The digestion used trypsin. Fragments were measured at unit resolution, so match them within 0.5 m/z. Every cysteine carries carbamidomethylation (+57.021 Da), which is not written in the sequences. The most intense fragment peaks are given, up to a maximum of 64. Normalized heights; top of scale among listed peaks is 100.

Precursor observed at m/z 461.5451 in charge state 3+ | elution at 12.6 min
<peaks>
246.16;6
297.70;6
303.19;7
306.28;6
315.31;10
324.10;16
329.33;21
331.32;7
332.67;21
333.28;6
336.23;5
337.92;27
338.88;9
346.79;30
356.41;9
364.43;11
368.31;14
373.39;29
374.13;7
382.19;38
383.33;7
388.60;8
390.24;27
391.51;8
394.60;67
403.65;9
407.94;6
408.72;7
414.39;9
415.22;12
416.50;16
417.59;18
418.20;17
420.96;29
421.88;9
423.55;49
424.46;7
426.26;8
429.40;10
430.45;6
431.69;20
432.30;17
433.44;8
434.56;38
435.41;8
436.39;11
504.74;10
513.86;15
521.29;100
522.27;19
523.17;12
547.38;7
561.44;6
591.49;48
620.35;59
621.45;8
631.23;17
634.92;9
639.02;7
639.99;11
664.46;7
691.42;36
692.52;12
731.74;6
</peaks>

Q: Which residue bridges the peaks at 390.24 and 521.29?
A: A difference of 131.05 is observed; it matches methionine (M), residue mass 131.04.

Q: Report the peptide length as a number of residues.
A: 12 residues in total.

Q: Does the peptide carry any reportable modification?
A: The answer is no.

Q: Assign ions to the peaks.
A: 303.19 (y2); 390.24 (y3); 521.29 (y4); 620.35 (y5); 691.42 (y6); 591.49 (y10++); 394.60 (y10+++); 634.92 (y11++); 382.19 (b7++); 431.69 (b8++); 522.27 (y4 M+1); 621.45 (y5 M+1); 692.52 (y6 M+1)

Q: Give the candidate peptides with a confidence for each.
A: NSHESHAVMSQR (confidence 0.99)

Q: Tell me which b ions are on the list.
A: b7 and b8.

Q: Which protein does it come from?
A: Rho guanine nucleotide exchange factor 10 (Arhgef10, Q8C033, Mus musculus), residues 658 to 669.

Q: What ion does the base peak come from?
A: m/z 521.29 corresponds to y4, i.e. the last 4 residues (MSQR), charge 1+.

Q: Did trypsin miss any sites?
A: No missed sites.